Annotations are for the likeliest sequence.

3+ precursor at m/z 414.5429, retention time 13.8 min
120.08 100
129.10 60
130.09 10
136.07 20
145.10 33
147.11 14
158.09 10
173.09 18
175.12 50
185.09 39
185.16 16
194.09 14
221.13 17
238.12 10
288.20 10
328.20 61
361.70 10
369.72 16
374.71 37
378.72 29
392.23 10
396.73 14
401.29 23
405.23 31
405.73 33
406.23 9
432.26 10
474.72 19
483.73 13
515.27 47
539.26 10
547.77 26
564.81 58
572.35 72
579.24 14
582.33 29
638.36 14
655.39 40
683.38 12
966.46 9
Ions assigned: {"F immonium": 120.08, "y(1)": 175.12, "y(8)²⁺": 547.77, "y(7)-H2O²⁺": 474.72, "y(7)²⁺": 483.73, "y(3)": 432.26, "y(8)-NH3²⁺": 539.26, "y(1)-NH3": 158.09, "y(7)": 966.46}
Plausible peptides:
  FKEEFEKER (fairly confident, 95%)
Modified residues: none
Chemical formula: C56H84N14O18
Monoisotopic mass: 1240.6088 Da
Mass error: -1.6 ppm
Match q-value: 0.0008
Protein's organism: Caenorhabditis elegans
Stretches of unproven order: E3-E6, K7-E8

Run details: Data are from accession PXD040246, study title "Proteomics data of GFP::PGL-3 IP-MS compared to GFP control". The sample analysed here came from Caenorhabditis elegans. Digest: trypsin. Acquisition: HCD on Orbitrap Exploris 480.